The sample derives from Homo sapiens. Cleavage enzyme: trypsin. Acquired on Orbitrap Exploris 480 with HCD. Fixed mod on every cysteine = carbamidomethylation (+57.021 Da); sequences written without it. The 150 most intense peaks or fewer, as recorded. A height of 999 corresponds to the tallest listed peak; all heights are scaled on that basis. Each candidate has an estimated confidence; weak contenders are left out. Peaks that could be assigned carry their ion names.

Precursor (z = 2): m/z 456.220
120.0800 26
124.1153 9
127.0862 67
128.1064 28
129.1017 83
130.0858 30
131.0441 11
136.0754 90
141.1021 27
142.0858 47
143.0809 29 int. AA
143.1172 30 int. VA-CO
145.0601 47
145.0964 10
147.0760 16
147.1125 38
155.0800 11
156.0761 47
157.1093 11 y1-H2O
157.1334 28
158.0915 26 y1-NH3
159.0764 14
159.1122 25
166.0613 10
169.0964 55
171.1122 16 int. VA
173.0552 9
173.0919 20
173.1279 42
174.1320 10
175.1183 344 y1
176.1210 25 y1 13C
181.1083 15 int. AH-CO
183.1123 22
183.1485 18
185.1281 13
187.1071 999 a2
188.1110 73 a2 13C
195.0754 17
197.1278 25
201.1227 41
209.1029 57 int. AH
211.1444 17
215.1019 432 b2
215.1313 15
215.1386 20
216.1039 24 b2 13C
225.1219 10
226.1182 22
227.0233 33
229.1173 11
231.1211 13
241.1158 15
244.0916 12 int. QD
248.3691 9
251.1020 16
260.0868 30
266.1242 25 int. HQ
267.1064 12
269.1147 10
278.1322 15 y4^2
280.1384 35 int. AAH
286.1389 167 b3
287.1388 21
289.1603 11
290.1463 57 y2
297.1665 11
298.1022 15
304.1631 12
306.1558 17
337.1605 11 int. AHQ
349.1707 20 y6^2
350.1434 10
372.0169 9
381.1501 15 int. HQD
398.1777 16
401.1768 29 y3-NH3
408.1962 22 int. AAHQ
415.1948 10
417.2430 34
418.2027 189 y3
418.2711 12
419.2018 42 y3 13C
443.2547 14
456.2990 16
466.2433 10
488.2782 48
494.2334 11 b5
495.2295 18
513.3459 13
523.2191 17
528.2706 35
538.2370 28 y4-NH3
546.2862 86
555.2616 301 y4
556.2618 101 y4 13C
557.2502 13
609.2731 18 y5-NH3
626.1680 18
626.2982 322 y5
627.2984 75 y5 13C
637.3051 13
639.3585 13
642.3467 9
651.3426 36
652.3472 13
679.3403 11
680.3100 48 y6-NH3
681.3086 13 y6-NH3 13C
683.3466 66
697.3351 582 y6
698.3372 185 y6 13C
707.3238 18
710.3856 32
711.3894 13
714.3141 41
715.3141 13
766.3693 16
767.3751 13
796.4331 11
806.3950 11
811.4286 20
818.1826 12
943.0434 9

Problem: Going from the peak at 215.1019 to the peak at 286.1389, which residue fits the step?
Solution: A difference of 71.0370 is observed; it matches alanine (A), residue mass 71.0371.

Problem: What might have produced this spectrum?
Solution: DVAAHQDR 99%

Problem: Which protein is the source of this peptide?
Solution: Spectrin alpha chain, non-erythrocytic 1 (SPTAN1, Q13813), residues 726 to 733.